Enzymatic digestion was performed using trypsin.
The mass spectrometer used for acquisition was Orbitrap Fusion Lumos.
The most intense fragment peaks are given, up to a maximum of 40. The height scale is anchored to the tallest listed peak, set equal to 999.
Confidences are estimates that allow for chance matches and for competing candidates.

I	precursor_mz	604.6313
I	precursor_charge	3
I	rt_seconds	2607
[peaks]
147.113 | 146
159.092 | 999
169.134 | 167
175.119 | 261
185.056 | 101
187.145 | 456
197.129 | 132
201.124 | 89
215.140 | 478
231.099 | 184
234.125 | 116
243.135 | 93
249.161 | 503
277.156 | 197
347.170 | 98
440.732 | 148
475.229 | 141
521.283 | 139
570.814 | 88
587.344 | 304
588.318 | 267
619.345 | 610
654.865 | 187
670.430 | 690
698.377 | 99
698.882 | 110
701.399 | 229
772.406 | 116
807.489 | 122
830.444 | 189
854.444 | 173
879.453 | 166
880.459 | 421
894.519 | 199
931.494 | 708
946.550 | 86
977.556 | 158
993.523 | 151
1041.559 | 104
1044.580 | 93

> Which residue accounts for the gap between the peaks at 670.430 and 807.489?
Taking the difference yields 137.059, in agreement with histidine (H), residue mass 137.059.

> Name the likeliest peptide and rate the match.
DDWSAPVM[+15.9949]SHPLLATR
Reliability: very strong

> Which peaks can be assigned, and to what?
159.092 imm W | 670.430 y6 | 619.345 y11++ | 587.344 y11-CH4SO++ | 175.119 y1 | 894.519 y8 | 654.865 y12++ | 977.556 y9-CH4SO | 521.283 y9++ | 807.489 y7 | 698.882 y13++ iso1 | 1041.559 y9 | 698.377 y13++ | 570.814 y10++

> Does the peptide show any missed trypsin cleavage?
It has none.

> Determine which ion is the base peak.
m/z 159.092 = imm W; the immonium ion of tryptophan.

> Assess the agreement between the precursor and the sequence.
Calculation gives m/z 604.6297, hence an error of +2.7 ppm.